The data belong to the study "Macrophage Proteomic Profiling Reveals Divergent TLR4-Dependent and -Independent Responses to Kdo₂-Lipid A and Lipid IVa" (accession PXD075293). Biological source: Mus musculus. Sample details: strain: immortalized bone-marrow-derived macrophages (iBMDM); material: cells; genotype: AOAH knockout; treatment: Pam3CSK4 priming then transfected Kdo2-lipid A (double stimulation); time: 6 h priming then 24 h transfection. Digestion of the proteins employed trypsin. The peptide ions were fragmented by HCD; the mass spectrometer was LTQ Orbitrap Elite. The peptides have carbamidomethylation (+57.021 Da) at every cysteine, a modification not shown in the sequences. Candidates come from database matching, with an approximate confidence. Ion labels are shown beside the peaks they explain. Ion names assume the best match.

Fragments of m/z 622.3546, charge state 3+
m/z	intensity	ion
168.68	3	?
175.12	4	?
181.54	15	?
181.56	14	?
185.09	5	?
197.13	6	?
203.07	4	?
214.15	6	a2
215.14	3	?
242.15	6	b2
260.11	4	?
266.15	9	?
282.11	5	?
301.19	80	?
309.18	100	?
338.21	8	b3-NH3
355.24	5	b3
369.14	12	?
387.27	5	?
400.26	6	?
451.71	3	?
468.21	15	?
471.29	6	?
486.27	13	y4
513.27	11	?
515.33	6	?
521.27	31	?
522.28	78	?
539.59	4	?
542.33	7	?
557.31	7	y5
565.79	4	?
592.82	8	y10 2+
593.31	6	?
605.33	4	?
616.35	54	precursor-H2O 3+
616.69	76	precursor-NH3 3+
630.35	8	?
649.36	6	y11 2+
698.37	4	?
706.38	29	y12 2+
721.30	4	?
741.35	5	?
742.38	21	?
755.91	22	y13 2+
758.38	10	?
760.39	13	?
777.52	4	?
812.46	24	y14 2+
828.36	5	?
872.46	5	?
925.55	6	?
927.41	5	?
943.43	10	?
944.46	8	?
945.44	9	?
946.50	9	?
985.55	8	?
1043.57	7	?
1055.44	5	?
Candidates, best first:
- QLIVNLLKEEQAPQNK, good, 90%
Modifications: none
Elemental formula: C82H141N23O26
Mass error: +0.1 ppm
Protein: L-lactate dehydrogenase A chain (Ldha, P06151)
Location: 7-22
Protein's organism: Mus musculus
Neutral mass: 1864.042 Da
Cleavage: one end was not made by the enzyme